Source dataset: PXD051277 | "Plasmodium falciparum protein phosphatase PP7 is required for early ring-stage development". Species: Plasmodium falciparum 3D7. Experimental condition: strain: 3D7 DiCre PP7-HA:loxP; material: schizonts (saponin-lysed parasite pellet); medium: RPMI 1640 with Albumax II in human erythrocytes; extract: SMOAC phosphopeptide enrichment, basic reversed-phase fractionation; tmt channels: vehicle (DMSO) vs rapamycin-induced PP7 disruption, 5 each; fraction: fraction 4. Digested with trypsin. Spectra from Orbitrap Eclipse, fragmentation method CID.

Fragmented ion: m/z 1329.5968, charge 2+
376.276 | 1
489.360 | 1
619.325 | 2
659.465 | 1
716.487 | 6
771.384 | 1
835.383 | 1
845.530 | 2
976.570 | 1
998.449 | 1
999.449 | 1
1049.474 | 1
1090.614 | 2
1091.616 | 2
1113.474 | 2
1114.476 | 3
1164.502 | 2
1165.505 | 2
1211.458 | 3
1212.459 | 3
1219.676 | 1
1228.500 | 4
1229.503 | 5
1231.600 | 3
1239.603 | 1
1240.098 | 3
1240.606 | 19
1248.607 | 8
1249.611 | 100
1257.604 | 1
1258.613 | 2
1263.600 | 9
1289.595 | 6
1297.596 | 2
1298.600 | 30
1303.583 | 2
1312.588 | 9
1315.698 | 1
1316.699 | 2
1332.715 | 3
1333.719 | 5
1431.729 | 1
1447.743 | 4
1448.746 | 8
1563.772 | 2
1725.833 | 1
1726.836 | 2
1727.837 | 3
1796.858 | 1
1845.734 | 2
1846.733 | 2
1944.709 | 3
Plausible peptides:
* (+229.16)-SSTNM(+15.99)S(+79.97)YDDNQNMEGGLLK(+229.16), fairly high
Theoretical neutral mass: 2657.1756 Da
Error: +1.3 ppm
Protein match: Myosin E, putative (PF3D7_0613900, C6KSY1)
Protein positions: 1008-1026
Species: Plasmodium falciparum
Neutral mass: 2657.179 Da
Order not fixed by the main ion series: S1-N4, M5-S6, Y7-D8, N10-Q11, G16-L17
Peaks accounted for:
- 716.487: y5
- 1229.503: b9-H3PO4 iso1
- 1447.743: y11
- 1228.500: b9-H3PO4
- 1332.715: y10
- 1727.837: y13 iso2
- 1114.476: b8-H3PO4 iso1
- 1212.459: b8 iso1
- 1211.458: b8
- 1726.836: y13 iso1
- 1297.596: prec-CH4SO++
- 1113.474: b8-H3PO4
- 845.530: y6
- 1091.616: y8 iso1
- 1090.614: y8
- 619.325: b4
- 1316.699: y10-NH3 iso1
- 376.276: y1
- 976.570: y7
- 489.360: y2
- 1725.833: y13
- 835.383: b6-H3PO4
- 998.449: b7-H3PO4
- 659.465: y4
- 1315.698: y10-NH3